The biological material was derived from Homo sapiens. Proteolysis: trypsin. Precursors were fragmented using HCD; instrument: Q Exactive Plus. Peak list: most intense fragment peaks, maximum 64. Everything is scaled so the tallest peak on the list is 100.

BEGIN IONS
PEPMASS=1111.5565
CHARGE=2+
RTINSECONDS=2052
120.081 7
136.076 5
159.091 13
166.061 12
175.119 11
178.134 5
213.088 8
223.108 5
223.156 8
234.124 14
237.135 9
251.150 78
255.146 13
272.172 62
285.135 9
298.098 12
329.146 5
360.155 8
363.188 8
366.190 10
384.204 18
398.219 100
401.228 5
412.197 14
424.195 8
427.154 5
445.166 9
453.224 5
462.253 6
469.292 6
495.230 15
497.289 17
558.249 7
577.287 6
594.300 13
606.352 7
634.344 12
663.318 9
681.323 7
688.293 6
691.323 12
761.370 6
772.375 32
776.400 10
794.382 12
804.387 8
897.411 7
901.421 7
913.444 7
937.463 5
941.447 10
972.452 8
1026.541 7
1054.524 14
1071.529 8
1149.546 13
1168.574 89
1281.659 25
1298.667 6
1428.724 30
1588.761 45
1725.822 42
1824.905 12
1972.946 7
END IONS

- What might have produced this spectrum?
  LHFVHC(cam)FLPVAEGWAGEPR 99%

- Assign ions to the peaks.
  175.119 y1
272.172 y2
772.375 y7
901.421 y8
972.452 y9
1071.529 y10
1168.574 y11
1281.659 y12
1428.724 y13
1588.761 y14
1725.822 y15
1824.905 y16
251.150 b2
398.219 b3
497.289 b4
634.344 b5
794.382 b6
941.447 b7
1054.524 b8
255.146 y2-17
223.156 a2
469.292 a4
606.352 a5
913.444 a7
1026.541 a8
237.135 int VH
285.135 int HF
298.098 int HC(cam)
384.204 int HFV
445.166 int HC(cam)F
558.249 int HC(cam)FL
120.081 imm. F
159.091 imm. W

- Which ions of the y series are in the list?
  y1, y2, y7, y8, y9, y10, y11, y12, y13, y14, y15 and y16.

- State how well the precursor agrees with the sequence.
  +4.2 ppm, based on a calculated m/z of 1111.5518.